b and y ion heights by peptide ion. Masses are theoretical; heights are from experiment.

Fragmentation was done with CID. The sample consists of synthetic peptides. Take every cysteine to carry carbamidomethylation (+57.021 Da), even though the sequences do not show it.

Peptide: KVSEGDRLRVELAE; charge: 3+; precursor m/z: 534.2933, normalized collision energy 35
mz = 148.06 intensity = 1 ann = y1
mz = 158.10 intensity = 1 ann = b3++
mz = 219.10 intensity = 12 ann = y2
mz = 228.17 intensity = 5 ann = b2
mz = 251.14 intensity = 1 ann = b5++
mz = 308.65 intensity = 1 ann = b6++
mz = 315.20 intensity = 1 ann = b3
mz = 332.18 intensity = 4 ann = y3
mz = 386.70 intensity = 5 ann = b7++
mz = 415.24 intensity = 1 ann = y7++
mz = 443.24 intensity = 1 ann = b8++
mz = 444.25 intensity = 5 ann = b4
mz = 461.22 intensity = 7 ann = y4
mz = 493.29 intensity = 94 ann = y8++
mz = 501.27 intensity = 2 ann = b5
mz = 550.81 intensity = 2 ann = y9++
mz = 560.29 intensity = 2 ann = y5
mz = 570.83 intensity = 4 ann = b10++
mz = 579.32 intensity = 88 ann = y10++
mz = 616.29 intensity = 11 ann = b6
mz = 635.35 intensity = 23 ann = b11++
mz = 643.84 intensity = 13 ann = y11++
mz = 687.35 intensity = 469 ann = y12++
mz = 691.89 intensity = 28 ann = b12++
mz = 716.39 intensity = 1 ann = y6
mz = 727.41 intensity = 163 ann = b13++
mz = 736.89 intensity = 999 ann = y13++
mz = 772.39 intensity = 1 ann = b7
mz = 829.48 intensity = 5 ann = y7
mz = 885.48 intensity = 1 ann = b8
mz = 985.58 intensity = 1 ann = y8
mz = 1041.58 intensity = 1 ann = b9
mz = 1100.61 intensity = 1 ann = y9
mz = 1140.65 intensity = 1 ann = b10
mz = 1157.63 intensity = 1 ann = y10

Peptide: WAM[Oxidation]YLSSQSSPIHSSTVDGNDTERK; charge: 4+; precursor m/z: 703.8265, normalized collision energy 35
mz = 216.63 intensity = 26 ann = y3++
mz = 258.12 intensity = 122 ann = b2
mz = 267.16 intensity = 23 ann = y4++
mz = 303.21 intensity = 60 ann = y2
mz = 312.15 intensity = 32 ann = y8+++
mz = 324.67 intensity = 87 ann = y5++
mz = 345.17 intensity = 38 ann = y9+++
mz = 405.16 intensity = 170 ann = b3
mz = 410.20 intensity = 254 ann = y7++
mz = 432.26 intensity = 43 ann = y3
mz = 467.71 intensity = 128 ann = y8++
mz = 482.56 intensity = 54 ann = y13+++
mz = 517.25 intensity = 158 ann = y9++
mz = 520.25 intensity = 55 ann = y14+++
mz = 533.30 intensity = 167 ann = y4
mz = 552.60 intensity = 226 ann = y15+++
mz = 567.77 intensity = 65 ann = y10++
mz = 568.22 intensity = 102 ann = b4
mz = 581.61 intensity = 378 ann = y16+++
mz = 610.63 intensity = 887 ann = y17+++
mz = 611.29 intensity = 452 ann = y11++
mz = 648.33 intensity = 174 ann = y5
mz = 653.31 intensity = 176 ann = y18+++
mz = 654.80 intensity = 205 ann = y12++
mz = 681.31 intensity = 542 ann = b5
mz = 682.32 intensity = 602 ann = y19+++
mz = 711.33 intensity = 219 ann = y20+++
mz = 723.33 intensity = 169 ann = y13++
mz = 749.03 intensity = 187 ann = y21+++
mz = 752.85 intensity = 71 ann = b13++
mz = 762.37 intensity = 83 ann = y6
mz = 768.34 intensity = 111 ann = b6
mz = 779.88 intensity = 118 ann = y14++
mz = 803.38 intensity = 618 ann = y22+++
mz = 819.40 intensity = 309 ann = y7
mz = 828.40 intensity = 528 ann = y15++
mz = 839.88 intensity = 27 ann = b15++
mz = 852.39 intensity = 999 ann = y23+++
mz = 855.37 intensity = 148 ann = b7
mz = 871.92 intensity = 282 ann = y16++
mz = 876.07 intensity = 340 ann = y24+++
mz = 889.40 intensity = 191 ann = b24+++
mz = 890.40 intensity = 133 ann = b16++
mz = 934.42 intensity = 165 ann = y8
mz = 979.46 intensity = 102 ann = y18++
mz = 983.43 intensity = 32 ann = b8
mz = 997.45 intensity = 194 ann = b18++
mz = 1022.98 intensity = 114 ann = y19++
mz = 1025.96 intensity = 20 ann = b19++
mz = 1033.49 intensity = 24 ann = y9
mz = 1066.50 intensity = 244 ann = y20++
mz = 1070.46 intensity = 48 ann = b9
mz = 1082.98 intensity = 9 ann = b20++
mz = 1123.04 intensity = 110 ann = y21++
mz = 1134.54 intensity = 19 ann = y10
mz = 1140.50 intensity = 22 ann = b21++
mz = 1157.49 intensity = 16 ann = b10
mz = 1204.57 intensity = 68 ann = y22++
mz = 1221.57 intensity = 22 ann = y11
mz = 1278.09 intensity = 5 ann = y23++
mz = 1308.60 intensity = 34 ann = y12
mz = 1313.61 intensity = 38 ann = y24++
mz = 1367.63 intensity = 4 ann = b12

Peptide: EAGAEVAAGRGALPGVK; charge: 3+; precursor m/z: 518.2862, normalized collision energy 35
mz = 147.11 intensity = 1 ann = y1
mz = 200.63 intensity = 2 ann = y4++
mz = 201.09 intensity = 16 ann = b2
mz = 246.18 intensity = 1 ann = y2
mz = 257.17 intensity = 1 ann = y5++
mz = 258.11 intensity = 33 ann = b3
mz = 292.69 intensity = 2 ann = y6++
mz = 303.20 intensity = 3 ann = y3
mz = 321.20 intensity = 11 ann = y7++
mz = 329.15 intensity = 7 ann = b4
mz = 399.25 intensity = 13 ann = y8++
mz = 400.26 intensity = 22 ann = y4
mz = 427.76 intensity = 224 ann = y9++
mz = 456.73 intensity = 9 ann = b10++
mz = 458.19 intensity = 5 ann = b5
mz = 463.28 intensity = 248 ann = y10++
mz = 498.80 intensity = 688 ann = y11++
mz = 513.34 intensity = 6 ann = y5
mz = 548.34 intensity = 999 ann = y12++
mz = 557.26 intensity = 3 ann = b6
mz = 577.30 intensity = 2 ann = b13++
mz = 584.38 intensity = 14 ann = y6
mz = 612.86 intensity = 768 ann = y13++
mz = 625.83 intensity = 2 ann = b14++
mz = 628.29 intensity = 6 ann = b7
mz = 641.40 intensity = 69 ann = y7
mz = 648.38 intensity = 18 ann = y14++
mz = 654.34 intensity = 4 ann = b15++
mz = 676.89 intensity = 94 ann = y15++
mz = 699.33 intensity = 4 ann = b8
mz = 703.87 intensity = 3 ann = b16++
mz = 712.40 intensity = 9 ann = y16++
mz = 756.35 intensity = 1 ann = b9
mz = 797.50 intensity = 1 ann = y8
mz = 912.45 intensity = 1 ann = b10
mz = 1040.51 intensity = 1 ann = b12
mz = 1153.60 intensity = 1 ann = b13
mz = 1295.74 intensity = 1 ann = y14
mz = 1307.67 intensity = 1 ann = b15